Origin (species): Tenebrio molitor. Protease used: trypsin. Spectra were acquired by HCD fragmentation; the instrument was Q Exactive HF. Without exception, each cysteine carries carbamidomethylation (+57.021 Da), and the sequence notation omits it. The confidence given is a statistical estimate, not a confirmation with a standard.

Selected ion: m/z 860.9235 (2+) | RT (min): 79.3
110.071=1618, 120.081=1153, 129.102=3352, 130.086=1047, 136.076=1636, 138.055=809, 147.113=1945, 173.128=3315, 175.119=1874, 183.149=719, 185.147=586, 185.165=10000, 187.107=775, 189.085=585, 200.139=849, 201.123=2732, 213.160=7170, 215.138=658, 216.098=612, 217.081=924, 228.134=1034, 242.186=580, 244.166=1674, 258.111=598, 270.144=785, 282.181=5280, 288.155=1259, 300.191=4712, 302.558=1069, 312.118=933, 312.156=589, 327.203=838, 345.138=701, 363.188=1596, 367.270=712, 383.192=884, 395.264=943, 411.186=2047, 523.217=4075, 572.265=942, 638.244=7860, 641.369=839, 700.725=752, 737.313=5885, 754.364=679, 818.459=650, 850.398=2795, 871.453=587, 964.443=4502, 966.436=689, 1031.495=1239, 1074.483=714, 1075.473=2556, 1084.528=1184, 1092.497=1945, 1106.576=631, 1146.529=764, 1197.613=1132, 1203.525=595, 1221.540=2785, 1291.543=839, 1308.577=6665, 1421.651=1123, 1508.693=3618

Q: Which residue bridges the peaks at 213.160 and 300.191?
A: The observed gap, 87.031, agrees with the residue mass of serine (S), 87.032.

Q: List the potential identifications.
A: LVSLSEQNLVDCSEK
Conf.: firm

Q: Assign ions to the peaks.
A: 129.102 is y1-H2O+, 130.086 is y1-NH3+, 147.113 is y1+, 173.128 is int(SL-CO), 185.165 is a2+, 187.107 is int(VS), 189.085 is int(SE-CO), 200.139 is int(NL-CO), 201.123 is int(SL), 213.160 is b2+, 217.081 is int(SE), 228.134 is int(NL), 258.111 is int(EQ), 270.144 is int(SLS-H2O), 282.181 is b3-H2O+, 288.155 is int(SLS), 300.191 is b3+, 327.203 is int(NLV), 345.138 is int(SEQ), 363.188 is y3+, 395.264 is b4-H2O+, 523.217 is y4+, 638.244 is y5+, 737.313 is y6+, 850.398 is y7+, 871.453 is b8+, 964.443 is y8+, 1074.483 is y9-H2O+, 1075.473 is y9-NH3+, 1092.497 is y9+, 1203.525 is y10-H2O+, 1221.540 is y10+, 1291.543 is y11-NH3+, 1308.577 is y11+, 1421.651 is y12+, 1508.693 is y13+

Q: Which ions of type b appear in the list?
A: b2, b3 and b8.

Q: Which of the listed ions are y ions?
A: y1, y3, y4, y5, y6, y7, y8, y9, y10, y11, y12 and y13.